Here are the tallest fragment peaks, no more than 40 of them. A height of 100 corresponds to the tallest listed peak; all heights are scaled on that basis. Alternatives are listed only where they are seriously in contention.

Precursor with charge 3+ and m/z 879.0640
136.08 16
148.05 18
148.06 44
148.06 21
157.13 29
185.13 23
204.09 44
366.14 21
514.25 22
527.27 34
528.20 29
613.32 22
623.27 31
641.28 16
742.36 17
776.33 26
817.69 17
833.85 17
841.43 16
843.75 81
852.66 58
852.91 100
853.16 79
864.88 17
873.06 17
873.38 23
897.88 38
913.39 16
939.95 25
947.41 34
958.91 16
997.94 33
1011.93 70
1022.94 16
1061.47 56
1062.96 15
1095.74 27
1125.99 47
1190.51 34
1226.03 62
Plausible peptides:
- ALAEEVEVQDGPN(+0.98)DDGEMFMRPGK [40%]
- none of these [60%]
Observed mass: 2634.170 Da
Peaks accounted for: 157.13 is a2, 185.13 is b2, 514.25 is b5, 613.32 is b6, 742.36 is b7, 776.33 is y14++, 817.69 is y22+++, 833.85 is y15++, 841.43 is b8, 873.06 is precursor-H2O+++, 897.88 is y16++, 947.41 is y17++, 1011.93 is y18++, 1061.47 is y19++, 1125.99 is y20++, 1190.51 is y21++, 1226.03 is y22++

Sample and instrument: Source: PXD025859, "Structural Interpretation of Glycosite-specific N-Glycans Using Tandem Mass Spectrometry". Sample details: organism: Mus musculus; material: brain; treatment: hexosaminidase. The protein sample was treated with trypsin for digestion. Note that the data were acquired on Orbitrap Fusion Lumos with HCD fragmentation.